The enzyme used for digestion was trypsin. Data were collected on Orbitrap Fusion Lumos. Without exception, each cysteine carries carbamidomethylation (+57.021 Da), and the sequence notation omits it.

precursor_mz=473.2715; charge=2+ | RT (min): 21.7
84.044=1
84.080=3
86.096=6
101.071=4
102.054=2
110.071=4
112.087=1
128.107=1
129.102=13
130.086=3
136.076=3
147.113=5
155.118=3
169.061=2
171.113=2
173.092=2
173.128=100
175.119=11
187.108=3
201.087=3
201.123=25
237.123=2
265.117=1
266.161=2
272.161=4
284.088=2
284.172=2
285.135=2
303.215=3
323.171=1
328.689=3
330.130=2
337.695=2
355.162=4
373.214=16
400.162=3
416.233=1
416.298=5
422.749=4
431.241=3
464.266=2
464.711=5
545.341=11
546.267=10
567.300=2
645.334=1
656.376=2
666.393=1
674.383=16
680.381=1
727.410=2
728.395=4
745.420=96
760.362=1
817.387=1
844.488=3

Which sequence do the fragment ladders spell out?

Since the precursor at m/z 473.2715 has charge 2+, its neutral mass is 944.528 Da.

y series (read from the C-terminus; start 19.018, water plus a proton):
y1 175.119: +156.101 = R
y2 303.215: +128.096 = K
y3 416.298: +113.083 = L/I
y4 545.341: +129.043 = E
y5 674.383: +129.042 = E
y6 745.420: +71.037 = A
y7 844.488: +99.068 = V
Gap between the last y ion and the whole peptide (MH+): 101.05 = T

The b ions, taken from the N-terminus, build up from a proton (1.007):
b2 201.123: +200.116 = a gap that may be L/I + S, or T + V (this step gives no order)
b3 272.161: +71.038 = A

matched_peptide = TVAEELKR; calculated_mass = 944.529 Da. Caveat: nothing in these steps tells L from I.

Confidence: very strong
Marked peaks:
- 175.12: y1 +R
- 303.22: y2 +K
- 416.30: y3 +L
- 545.34: y4 +E
- 674.38: y5 +E
- 337.70: y5^2
- 745.42: y6 +A
- 373.21: y6^2
- 844.49: y7 +V
- 422.75: y7^2
- 201.12: b2 +TV
- 272.16: b3 +A
- 656.38: y5-H2O
- 328.69: y5-H2O^2
- 727.41: y6-H2O
- 728.40: y6-NH3
- 173.13: a2
- 464.27: p-H2O^2
- 171.11: int VA
- 173.09: int AE-CO
- 201.09: int AE
- 330.13: int AEE
- 84.04: imm. E-H2O
- 84.08: imm. K-NH3
- 86.10: imm. L/I
- 102.05: imm. E
- 112.09: imm. R-NH3